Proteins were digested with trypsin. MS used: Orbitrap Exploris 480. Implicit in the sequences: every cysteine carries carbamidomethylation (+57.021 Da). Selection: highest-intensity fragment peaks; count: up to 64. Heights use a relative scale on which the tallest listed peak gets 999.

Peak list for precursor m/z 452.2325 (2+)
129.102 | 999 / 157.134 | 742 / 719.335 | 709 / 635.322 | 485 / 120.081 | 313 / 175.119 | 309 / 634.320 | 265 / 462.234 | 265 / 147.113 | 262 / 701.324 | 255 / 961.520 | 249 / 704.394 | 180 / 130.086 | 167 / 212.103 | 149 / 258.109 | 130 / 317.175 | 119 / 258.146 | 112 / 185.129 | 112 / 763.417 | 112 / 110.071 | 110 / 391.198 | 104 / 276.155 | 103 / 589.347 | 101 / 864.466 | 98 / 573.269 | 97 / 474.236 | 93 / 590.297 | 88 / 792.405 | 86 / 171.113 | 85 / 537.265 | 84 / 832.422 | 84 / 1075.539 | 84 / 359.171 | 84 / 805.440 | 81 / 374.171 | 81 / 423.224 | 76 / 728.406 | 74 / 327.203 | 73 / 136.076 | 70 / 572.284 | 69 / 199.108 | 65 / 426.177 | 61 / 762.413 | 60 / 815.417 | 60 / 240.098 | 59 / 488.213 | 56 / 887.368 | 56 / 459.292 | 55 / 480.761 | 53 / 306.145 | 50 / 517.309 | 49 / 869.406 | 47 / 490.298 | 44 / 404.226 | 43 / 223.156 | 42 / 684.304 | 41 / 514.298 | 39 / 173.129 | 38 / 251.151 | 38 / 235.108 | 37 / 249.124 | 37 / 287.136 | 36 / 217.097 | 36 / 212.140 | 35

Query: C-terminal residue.
Lysine (K)

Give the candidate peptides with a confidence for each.
AIEQWEK 99%

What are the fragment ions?
147.113 y1 +K
276.155 y2 +E
462.234 y3 +W
590.297 y4 +Q
719.335 y5 +E
832.422 y6 +I
185.129 b2 +AI
129.102 y1-H2O
130.086 y1-NH3
258.146 y2-H2O
572.284 y4-H2O
573.269 y4-NH3
287.136 y4-NH3 2+
701.324 y5-H2O
157.134 a2